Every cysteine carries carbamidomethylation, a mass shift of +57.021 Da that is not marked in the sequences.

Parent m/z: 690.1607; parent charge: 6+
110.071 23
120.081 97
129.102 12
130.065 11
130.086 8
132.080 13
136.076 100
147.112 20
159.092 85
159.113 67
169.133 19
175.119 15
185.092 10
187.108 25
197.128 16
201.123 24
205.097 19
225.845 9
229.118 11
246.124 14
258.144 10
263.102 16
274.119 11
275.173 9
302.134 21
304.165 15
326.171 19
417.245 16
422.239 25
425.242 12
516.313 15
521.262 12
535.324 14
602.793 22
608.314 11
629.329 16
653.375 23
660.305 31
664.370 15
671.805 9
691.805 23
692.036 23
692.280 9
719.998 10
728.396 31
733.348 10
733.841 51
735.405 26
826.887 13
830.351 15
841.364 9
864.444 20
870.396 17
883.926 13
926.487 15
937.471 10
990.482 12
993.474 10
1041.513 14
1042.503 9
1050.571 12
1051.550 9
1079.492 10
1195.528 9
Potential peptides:
1. SVDLGEDNVTEQTNHIIIPSYASWFDYN(+0.98)CIHVIER (probable, 90%)
PTMs: deamidation on N28 | Formula: C183H271N47O61S | Precursor mass error: -1.5 ppm | Bond coverage: 16 of 34 | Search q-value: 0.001 | Measured neutral mass: 4134.921 Da
Peaks accounted for:
136.076 → immonium Y
120.081 → immonium F
159.092 → immonium W
159.113 → a2
733.841 → y11++
660.305 → y10++
187.108 → b2
201.123 → int(VT)
653.375 → y5
110.071 → immonium H
602.793 → y9++
302.134 → b3
870.396 → y13++
417.245 → y3
263.102 → int(FD)
926.487 → y7
175.119 → y1
516.313 → y4
304.165 → y2
830.351 → b8
246.124 → int(SW-CO)
1041.513 → y8
826.887 → y12++
521.262 → y8++
274.119 → int(SW)
229.118 → int(DL)
719.998 → y17+++
185.092 → int(PS)
1079.492 → y17++

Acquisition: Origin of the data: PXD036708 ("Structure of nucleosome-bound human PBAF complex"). The biological source of the sample is Homo sapiens. The sample: strain: Expi293F; material: purified recombinant PBAF complex bound to acetylated nucleosome; treatment: DSS cross-linking with ADP-BeF3. Proteins were subjected to digestion with trypsin. Spectra were recorded on Q Exactive using HCD fragmentation.